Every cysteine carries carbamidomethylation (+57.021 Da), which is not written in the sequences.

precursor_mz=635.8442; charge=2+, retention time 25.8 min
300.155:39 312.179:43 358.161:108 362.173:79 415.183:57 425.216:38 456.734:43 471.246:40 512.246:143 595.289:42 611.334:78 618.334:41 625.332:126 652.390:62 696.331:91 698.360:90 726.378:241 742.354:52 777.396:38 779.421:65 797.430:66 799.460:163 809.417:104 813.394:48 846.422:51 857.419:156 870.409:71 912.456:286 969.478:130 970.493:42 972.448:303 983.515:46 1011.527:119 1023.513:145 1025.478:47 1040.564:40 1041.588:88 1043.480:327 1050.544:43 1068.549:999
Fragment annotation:
611.334 b5
698.360 b6
797.430 b7
912.456 b8
456.734 b8++
1011.527 b9
1068.549 b10
779.421 b7-H2O
1050.544 b10-H2O
ID: VVQFHSVDVGIA [confident, 99%]
Formula: C58H91N15O17 | Share of listed intensity explained: 37% | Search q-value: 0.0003 | Source protein: Acetyltransferase component of pyruvate dehydrogenase complex (pdhC, Q1D8Y6) | Species: Myxococcus xanthus | Neutral mass: 1269.674 Da | Peptide ends: one end was not made by the enzyme

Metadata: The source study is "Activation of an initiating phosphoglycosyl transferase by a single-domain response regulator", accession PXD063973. Sampled organism(s): Myxococcus xanthus DK 1622. Sample conditions: strain: DK1622 background; material: cells. Protease: trypsin. The peptide ions were fragmented by HCD; the mass spectrometer was Orbitrap Exploris 480.